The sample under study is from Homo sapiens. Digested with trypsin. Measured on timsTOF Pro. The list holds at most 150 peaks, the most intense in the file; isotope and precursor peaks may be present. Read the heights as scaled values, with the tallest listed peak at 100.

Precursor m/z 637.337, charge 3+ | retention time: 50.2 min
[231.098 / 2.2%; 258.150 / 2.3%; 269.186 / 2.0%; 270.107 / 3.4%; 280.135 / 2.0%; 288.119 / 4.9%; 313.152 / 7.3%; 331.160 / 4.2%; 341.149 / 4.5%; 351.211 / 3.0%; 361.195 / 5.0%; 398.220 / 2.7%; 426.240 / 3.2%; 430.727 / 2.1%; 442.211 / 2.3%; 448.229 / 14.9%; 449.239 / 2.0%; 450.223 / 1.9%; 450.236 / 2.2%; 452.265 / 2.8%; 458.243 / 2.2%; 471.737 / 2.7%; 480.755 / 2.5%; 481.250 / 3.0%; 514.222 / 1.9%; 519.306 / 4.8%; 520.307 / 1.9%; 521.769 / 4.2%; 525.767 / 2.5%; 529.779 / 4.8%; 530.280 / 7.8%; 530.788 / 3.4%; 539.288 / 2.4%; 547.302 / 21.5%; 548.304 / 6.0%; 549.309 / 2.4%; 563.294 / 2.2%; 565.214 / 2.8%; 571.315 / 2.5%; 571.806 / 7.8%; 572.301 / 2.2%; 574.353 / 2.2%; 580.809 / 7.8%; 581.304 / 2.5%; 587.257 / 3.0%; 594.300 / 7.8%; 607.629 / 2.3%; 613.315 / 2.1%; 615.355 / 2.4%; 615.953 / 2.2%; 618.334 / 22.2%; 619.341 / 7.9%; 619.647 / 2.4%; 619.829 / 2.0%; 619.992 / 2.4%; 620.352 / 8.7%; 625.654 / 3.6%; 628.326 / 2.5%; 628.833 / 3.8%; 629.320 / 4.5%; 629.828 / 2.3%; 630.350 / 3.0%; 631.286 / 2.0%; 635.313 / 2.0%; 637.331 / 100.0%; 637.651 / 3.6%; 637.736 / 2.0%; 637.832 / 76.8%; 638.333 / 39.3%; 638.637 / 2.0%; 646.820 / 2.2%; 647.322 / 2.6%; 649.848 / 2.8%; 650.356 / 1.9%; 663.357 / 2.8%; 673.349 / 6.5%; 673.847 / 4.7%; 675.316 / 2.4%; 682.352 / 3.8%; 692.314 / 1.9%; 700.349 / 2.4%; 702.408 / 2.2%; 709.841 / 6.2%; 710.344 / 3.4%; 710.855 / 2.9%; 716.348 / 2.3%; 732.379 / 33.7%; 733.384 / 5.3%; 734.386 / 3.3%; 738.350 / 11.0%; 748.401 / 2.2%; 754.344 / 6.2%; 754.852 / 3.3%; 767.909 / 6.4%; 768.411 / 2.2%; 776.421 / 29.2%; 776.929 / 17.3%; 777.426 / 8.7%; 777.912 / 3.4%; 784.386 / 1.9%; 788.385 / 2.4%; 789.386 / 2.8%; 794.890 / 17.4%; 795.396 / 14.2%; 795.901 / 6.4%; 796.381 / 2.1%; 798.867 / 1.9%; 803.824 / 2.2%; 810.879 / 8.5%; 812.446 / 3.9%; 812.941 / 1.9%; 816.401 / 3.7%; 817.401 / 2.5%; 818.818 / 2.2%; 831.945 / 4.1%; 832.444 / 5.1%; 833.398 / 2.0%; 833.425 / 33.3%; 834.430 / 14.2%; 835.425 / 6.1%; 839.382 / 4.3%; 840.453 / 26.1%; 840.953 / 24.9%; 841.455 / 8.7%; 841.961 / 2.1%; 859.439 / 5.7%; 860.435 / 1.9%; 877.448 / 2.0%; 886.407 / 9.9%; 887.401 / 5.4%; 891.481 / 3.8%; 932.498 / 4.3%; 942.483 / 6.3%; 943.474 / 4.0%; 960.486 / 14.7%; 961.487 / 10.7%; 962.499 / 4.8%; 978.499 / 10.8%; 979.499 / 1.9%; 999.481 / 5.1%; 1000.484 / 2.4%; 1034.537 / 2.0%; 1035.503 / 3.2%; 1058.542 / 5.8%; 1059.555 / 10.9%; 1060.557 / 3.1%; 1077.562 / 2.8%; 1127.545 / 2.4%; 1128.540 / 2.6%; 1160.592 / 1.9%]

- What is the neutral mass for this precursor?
  1908.989 Da, calculated as (m/z − 1.00728) × 3.

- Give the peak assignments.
    361.195 y2 +WR
  448.229 y3 +S
  547.302 y4 +V
  618.334 y5 +A
  732.379 y6 +N
  833.425 y7 +T
  932.498 y8 +V
  649.848 y12²⁺
  776.421 y14²⁺ +PR
  840.453 y16²⁺ +GA
  231.098 b2 +ET
  288.119 b3 +G
  877.448 b9
  978.499 b10 +T
  1077.562 b11 +V
  539.288 b11²⁺
  682.352 b14²⁺ +TNA
  816.401 y7-NH3
  458.243 y8-NH3²⁺
  767.909 y14-NH3²⁺
  831.945 y16-NH3²⁺
  270.107 b3-H2O
  341.149 b4-H2O
  594.300 b6-H2O
  789.386 b8-NH3
  859.439 b9-H2O
  960.486 b10-H2O
  480.755 b10-H2O²⁺
  1059.555 b11-H2O
  1160.592 b12-H2O
  580.809 b12-H2O²⁺
  673.349 b14-H2O²⁺
  637.331 p³⁺
  351.211 internal-PRP
  519.306 internal-PRPPA
  620.352 internal-PRPPAT
  520.307 internal-PRPPA iso1
  548.304 y4 iso1
  549.309 y4 iso2
  619.341 y5 iso1
  650.356 y12²⁺ iso1
  673.847 b14-H2O²⁺ iso1
  733.384 y6 iso1
  734.386 y6 iso2
  768.411 y14-NH3²⁺ iso1
  776.929 y14²⁺ iso1
  777.426 y14²⁺ iso2
  817.401 y7-NH3 iso1
  832.444 y16-NH3²⁺ iso1
  834.430 y7 iso1
  840.953 y16²⁺ iso1
  841.455 y16²⁺ iso2
  841.961 y16²⁺ iso3
  860.435 b9-H2O iso1
  961.487 b10-H2O iso1
  962.499 b10-H2O iso2
  979.499 b10 iso1
  1060.557 b11-H2O iso1

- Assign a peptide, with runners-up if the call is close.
  ETGAPRPPATVTNAVSWR
Confidence: 0.99

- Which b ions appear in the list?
  b2, b3, b9, b10, b11 and b14.

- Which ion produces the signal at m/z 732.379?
  The signal at m/z 732.379 corresponds to y6, namely the last 6 residues (NAVSWR), charge 1+.

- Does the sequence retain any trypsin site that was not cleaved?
  None present.